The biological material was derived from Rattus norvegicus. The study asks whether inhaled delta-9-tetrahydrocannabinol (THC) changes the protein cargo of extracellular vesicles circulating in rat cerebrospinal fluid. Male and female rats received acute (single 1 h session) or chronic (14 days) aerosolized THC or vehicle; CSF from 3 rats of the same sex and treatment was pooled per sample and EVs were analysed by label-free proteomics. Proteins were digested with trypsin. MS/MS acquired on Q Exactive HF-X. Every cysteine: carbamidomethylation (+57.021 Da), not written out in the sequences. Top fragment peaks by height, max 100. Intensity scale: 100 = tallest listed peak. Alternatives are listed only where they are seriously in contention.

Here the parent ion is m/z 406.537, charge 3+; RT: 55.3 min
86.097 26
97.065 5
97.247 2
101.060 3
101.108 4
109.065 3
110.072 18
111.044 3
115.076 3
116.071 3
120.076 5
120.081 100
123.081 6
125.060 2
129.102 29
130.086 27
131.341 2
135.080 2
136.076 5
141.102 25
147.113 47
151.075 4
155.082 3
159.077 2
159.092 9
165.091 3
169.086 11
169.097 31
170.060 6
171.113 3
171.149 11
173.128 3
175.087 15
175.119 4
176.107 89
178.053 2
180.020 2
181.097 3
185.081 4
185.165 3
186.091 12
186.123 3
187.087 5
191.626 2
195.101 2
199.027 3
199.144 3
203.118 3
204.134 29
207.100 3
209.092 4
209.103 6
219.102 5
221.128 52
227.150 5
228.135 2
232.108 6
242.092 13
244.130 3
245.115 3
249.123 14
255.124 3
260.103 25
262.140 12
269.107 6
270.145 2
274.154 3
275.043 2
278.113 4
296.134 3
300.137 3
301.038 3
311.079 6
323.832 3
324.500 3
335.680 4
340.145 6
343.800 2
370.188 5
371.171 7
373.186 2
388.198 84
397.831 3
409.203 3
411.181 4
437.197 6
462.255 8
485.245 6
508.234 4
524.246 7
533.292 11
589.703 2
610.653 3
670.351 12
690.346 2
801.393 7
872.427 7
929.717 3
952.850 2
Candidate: FTPAMHASLDK
Confidence in the match: 0.99
Monoisotopic mass: 1216.5910 Da | Intensity explained: 43% | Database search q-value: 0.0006 | Measured neutral mass: 1216.589 Da | Peptide ends: one end was not made by the enzyme
Fragment matches:
- y1, 147.113
- y2, 262.140
- y4, 462.255
- y5, 533.292
- y6, 670.351
- y6++, 335.680
- y7, 801.393
- y8, 872.427
- y9++, 485.245
- y9+++, 323.832
- b2, 249.123
- y1-H2O, 129.102
- y1-NH3, 130.086
- y2-H2O, 244.130
- y2-NH3, 245.115
- a2, 221.128
- int TPA, 270.145
- int HAS, 296.134
- int PAM, 300.137
- int AMH, 340.145
- int AMHA, 411.181
- int PAMH, 437.197
- int PAMHA, 508.234
- imm(L/I), 86.097
- imm(K), 101.108
- imm(H), 110.072
- imm(F), 120.081